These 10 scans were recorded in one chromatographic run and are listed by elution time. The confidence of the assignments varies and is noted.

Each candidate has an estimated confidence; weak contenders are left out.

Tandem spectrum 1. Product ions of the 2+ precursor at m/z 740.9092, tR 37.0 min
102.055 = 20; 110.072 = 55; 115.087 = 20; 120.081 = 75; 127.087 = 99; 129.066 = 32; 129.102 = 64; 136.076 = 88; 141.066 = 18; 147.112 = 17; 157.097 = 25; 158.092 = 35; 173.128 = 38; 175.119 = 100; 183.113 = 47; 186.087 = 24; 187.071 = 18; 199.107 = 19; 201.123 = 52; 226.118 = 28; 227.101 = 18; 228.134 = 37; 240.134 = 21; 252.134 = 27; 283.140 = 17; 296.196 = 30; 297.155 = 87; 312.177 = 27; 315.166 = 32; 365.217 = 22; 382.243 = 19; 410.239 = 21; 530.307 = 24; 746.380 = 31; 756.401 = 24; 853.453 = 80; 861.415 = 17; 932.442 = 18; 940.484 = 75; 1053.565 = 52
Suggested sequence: GGLSIISPPEK[+27.9949]QAR [0.90]
Molecular formula: C64H109N19O21 | Theoretical neutral mass: 1479.8045 Da | Cleavages seen: 8 of 13
Matched peaks: [(102.055, "immonium E"), (158.092, "y1-NH3"), (175.119, "y1"), (228.134, "b3"), (297.155, "b4-H2O"), (315.166, "b4"), (410.239, "b5-H2O"), (530.307, "y4"), (756.401, "y6"), (853.453, "y7"), (940.484, "y8"), (1053.565, "y9")]

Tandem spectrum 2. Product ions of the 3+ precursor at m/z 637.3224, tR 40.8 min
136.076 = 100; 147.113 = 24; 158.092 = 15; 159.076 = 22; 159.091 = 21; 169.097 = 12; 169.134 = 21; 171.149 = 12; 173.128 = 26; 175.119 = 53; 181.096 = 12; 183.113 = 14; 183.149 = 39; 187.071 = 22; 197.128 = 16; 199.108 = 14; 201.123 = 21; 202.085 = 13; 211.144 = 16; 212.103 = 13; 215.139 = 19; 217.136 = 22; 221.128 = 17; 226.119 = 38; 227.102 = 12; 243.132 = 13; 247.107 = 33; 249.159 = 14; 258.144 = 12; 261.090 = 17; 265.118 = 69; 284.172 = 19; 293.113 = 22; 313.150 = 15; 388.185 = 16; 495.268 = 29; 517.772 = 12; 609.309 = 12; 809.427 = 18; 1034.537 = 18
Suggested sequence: EYLMEPLPQSINPNHK [0.90]
Molecular formula: C85H132N22O26S | Theoretical neutral mass: 1908.9404 Da | Cleavages seen: 7 of 15
Matched peaks: [(136.076, "immonium Y"), (147.113, "y1"), (265.118, "a2"), (284.172, "y2"), (293.113, "b2"), (313.150, "PQS internal"), (388.185, "b3-H2O"), (495.268, "y4"), (517.772, "y9++"), (609.309, "y5"), (809.427, "y7"), (1034.537, "y9")]

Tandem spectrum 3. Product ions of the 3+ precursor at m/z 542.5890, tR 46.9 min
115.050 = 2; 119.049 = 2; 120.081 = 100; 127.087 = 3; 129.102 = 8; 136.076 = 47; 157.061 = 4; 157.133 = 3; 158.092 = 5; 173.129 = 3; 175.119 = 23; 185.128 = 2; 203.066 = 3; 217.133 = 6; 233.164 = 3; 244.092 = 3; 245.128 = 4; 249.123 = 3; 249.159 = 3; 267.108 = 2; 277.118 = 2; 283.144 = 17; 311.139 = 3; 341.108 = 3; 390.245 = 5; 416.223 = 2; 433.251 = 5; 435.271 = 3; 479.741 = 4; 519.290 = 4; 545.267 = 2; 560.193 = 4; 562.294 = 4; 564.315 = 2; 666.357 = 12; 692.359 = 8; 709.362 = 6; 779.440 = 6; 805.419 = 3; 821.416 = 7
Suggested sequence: SDQDNPFIFESK[+43.0058]R [0.90]
Molecular formula: C70H104N20O25 | Theoretical neutral mass: 1624.7481 Da | Cleavages seen: 6 of 12
Matched peaks: [(120.081, "immonium F"), (158.092, "y1-NH3"), (175.119, "y1"), (203.066, "b2"), (217.133, "PF-CO internal"), (244.092, "DQ internal"), (245.128, "PF internal"), (249.123, "FE-CO internal"), (277.118, "FE internal"), (416.223, "y3-NH3"), (433.251, "y3"), (545.267, "y4-NH3"), (560.193, "b5"), (562.294, "y4"), (709.362, "y5"), (805.419, "y6-NH3")]

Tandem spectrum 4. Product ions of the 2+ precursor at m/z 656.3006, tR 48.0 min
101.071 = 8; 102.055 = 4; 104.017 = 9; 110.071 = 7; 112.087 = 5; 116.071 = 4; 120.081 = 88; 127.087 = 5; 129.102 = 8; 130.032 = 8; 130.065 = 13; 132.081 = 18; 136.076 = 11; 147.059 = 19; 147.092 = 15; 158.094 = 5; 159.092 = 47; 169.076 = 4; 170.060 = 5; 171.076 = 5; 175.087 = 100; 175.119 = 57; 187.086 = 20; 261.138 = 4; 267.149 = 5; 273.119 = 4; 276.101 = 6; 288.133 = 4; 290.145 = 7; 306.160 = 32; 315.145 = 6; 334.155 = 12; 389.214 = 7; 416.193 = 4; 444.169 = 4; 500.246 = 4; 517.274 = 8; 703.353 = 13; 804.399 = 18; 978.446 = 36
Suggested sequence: FWC[+71.0371]TWQVDR [0.90]
Molecular formula: C61H82N16O15S | Theoretical neutral mass: 1310.5866 Da | Cleavages seen: 7 of 8
Matched peaks: [(101.071, "immonium Q"), (112.087, "immonium R-NH3"), (120.081, "immonium F"), (158.094, "y1-NH3"), (159.092, "immonium W"), (175.119, "y1"), (273.119, "y2-NH3"), (276.101, "C[+71.0371]T internal"), (288.133, "TW internal"), (290.145, "y2"), (306.160, "a2"), (315.145, "WQ internal"), (334.155, "b2"), (389.214, "y3"), (416.193, "TWQ internal"), (500.246, "y4-NH3"), (517.274, "y4"), (703.353, "y5"), (804.399, "y6"), (978.446, "y7")]

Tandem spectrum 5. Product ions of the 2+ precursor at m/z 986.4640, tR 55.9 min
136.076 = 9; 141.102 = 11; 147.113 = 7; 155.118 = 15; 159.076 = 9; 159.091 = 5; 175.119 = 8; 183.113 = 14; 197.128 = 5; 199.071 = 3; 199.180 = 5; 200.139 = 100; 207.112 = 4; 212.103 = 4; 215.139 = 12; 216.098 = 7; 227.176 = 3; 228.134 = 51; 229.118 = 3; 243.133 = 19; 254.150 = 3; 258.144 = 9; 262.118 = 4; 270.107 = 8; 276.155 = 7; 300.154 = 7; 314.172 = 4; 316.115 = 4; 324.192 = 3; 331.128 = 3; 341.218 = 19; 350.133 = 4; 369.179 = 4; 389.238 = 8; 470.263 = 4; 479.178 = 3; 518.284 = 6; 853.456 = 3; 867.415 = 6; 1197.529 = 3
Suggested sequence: NILEASFNTDYE[+57.0215]EIEK [0.65]
Matched peaks: [(136.076, "immonium Y"), (147.113, "y1"), (159.076, "AS internal"), (199.180, "IL-CO internal"), (200.139, "a2"), (215.139, "LE-CO internal"), (216.098, "NT internal"), (227.176, "IL internal"), (228.134, "b2"), (243.133, "LE internal"), (258.144, "y2-H2O"), (262.118, "FN internal"), (276.155, "y2"), (314.172, "LEA internal"), (316.115, "E[+57.0215]E internal"), (324.192, "b3-NH3"), (341.218, "b3"), (350.133, "YE[+57.0215] internal"), (389.238, "y3"), (470.263, "b4"), (479.178, "YE[+57.0215]E internal"), (518.284, "y4"), (867.415, "y6"), (1197.529, "y9")]

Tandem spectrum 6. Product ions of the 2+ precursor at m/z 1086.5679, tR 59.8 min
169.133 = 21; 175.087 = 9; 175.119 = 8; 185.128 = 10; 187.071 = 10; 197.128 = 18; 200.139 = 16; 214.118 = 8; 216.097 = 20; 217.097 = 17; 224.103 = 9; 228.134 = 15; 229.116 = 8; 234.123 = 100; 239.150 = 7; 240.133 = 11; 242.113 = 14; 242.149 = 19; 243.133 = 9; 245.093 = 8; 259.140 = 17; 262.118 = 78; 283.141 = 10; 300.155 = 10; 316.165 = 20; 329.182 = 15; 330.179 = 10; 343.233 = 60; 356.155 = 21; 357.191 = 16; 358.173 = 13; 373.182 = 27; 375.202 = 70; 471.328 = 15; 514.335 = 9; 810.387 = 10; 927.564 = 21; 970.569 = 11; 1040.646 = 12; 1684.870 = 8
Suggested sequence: no peptide assigned

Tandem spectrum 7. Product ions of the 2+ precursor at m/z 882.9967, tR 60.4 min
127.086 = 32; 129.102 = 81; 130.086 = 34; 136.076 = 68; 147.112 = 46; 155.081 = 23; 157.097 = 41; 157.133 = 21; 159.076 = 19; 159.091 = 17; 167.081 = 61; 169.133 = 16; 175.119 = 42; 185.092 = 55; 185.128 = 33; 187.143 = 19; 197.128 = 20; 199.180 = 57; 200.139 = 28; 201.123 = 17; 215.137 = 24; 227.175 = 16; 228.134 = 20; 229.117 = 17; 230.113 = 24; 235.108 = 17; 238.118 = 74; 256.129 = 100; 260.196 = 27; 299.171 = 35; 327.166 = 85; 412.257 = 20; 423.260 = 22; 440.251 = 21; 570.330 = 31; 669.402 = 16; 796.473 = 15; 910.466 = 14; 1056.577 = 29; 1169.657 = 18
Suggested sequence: unassigned

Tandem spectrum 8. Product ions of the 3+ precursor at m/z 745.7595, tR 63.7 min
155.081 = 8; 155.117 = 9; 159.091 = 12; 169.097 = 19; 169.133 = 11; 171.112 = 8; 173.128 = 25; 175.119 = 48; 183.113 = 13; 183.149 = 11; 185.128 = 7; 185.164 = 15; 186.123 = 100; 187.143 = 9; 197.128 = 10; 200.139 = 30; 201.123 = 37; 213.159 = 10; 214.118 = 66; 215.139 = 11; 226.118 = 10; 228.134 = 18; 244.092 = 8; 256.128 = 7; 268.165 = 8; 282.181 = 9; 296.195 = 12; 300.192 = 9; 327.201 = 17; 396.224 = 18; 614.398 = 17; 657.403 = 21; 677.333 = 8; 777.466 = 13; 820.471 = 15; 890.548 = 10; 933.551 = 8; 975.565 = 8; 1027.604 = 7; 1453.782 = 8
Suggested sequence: unidentified

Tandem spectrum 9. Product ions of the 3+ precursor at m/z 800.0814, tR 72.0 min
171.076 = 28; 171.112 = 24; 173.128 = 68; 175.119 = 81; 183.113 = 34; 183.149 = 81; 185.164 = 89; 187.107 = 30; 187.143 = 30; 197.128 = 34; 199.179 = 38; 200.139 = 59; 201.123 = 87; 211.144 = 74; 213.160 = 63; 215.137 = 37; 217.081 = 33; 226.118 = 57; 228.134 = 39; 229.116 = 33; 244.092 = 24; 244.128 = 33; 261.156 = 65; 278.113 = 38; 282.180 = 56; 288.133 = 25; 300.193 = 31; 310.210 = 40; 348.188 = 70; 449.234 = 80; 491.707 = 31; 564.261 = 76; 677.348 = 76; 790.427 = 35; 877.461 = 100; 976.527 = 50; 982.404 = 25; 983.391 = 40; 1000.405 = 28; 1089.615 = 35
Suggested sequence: WTYNYGNTPLVIVSLLDTSNK [0.99]
Molecular formula: C110H168N26O34 | Theoretical neutral mass: 2397.2216 Da | Cleavages seen: 11 of 20
Matched peaks: [(244.128, "y2-NH3"), (261.156, "y2"), (282.180, "IVS-H2O internal"), (288.133, "b2"), (300.193, "IVS internal"), (310.210, "PLV internal"), (348.188, "y3"), (449.234, "y4"), (564.261, "y5"), (677.348, "y6"), (790.427, "y7"), (877.461, "y8"), (976.527, "y9"), (982.404, "b8-H2O"), (983.391, "b8-NH3"), (1000.405, "b8"), (1089.615, "y10")]

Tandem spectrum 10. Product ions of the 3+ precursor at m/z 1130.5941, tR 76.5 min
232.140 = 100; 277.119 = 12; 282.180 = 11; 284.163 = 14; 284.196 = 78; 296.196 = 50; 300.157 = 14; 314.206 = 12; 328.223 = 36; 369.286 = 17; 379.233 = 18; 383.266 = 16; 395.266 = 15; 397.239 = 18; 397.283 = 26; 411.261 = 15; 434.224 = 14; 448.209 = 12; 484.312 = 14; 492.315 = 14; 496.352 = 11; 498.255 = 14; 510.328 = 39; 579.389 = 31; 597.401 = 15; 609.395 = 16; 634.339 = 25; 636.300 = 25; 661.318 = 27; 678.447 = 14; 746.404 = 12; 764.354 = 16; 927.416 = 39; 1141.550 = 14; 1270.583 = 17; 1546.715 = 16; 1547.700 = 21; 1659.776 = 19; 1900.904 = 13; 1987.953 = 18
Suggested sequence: TLLVTVPTLGEYISGAILFEETLYQSTTDGR with an M+2 precursor [0.90]
Molecular formula: C153H243N35O51 | Theoretical neutral mass: 3386.7497 Da | Cleavages seen: 12 of 30
Matched peaks: [(232.140, "y2"), (277.119, "FE internal"), (296.196, "LVT-H2O internal"), (300.157, "LGE internal"), (314.206, "LVT internal"), (328.223, "b3"), (411.261, "VPTL internal"), (448.209, "y4"), (498.255, "PTLGE internal"), (510.328, "b5-H2O"), (609.395, "b6-H2O"), (636.300, "y6"), (661.318, "PTLGEY internal"), (764.354, "y7"), (927.416, "y8"), (1141.550, "y10"), (1270.583, "y11"), (1546.715, "y13"), (1659.776, "y14"), (1900.904, "y17"), (1987.953, "y18")]

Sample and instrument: Proteins were subjected to digestion with trypsin. Fragmentation | HCD.